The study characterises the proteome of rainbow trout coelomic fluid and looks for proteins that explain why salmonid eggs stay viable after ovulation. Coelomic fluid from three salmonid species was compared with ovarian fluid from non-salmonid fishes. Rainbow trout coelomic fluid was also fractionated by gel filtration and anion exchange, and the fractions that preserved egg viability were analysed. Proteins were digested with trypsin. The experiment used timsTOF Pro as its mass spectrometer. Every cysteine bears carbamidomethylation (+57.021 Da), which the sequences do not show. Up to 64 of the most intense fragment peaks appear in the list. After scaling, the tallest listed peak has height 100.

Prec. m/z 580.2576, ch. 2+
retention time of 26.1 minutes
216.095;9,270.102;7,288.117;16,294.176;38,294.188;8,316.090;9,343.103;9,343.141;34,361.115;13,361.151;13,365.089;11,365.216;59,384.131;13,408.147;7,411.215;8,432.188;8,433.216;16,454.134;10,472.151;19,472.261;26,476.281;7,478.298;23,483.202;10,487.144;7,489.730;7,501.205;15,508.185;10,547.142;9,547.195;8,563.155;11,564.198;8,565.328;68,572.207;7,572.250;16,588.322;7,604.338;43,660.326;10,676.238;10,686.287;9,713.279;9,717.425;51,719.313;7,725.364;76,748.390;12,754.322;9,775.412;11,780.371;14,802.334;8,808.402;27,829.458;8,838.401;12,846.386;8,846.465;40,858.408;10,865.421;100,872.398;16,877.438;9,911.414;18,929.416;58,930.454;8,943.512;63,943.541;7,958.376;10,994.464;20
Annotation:
- 865.421: y8-CH4SO
- 725.364: y6
- 565.328: y5
- 365.216: y3
- 929.416: y8
- 294.176: y2
- 343.141: CSI-H2O internal
- 808.402: y7-CH4SO
- 478.298: y4
- 994.464: y9-CH4SO
- 911.414: y8-H2O
- 288.117: b3
- 872.398: y7
- 361.151: CSI internal
- 365.089: GM(ox)C internal
- 508.185: M(ox)CSI internal
- 432.188: CSIA internal
- 802.334: b8-CH4SO
- 270.102: b3-H2O
Potential peptides: {"TEGM(ox)CSIAFK": 0.99}
Precursor error: -3.7 ppm
Share of listed intensity explained: 50%
Measured neutral mass: 1158.501 Da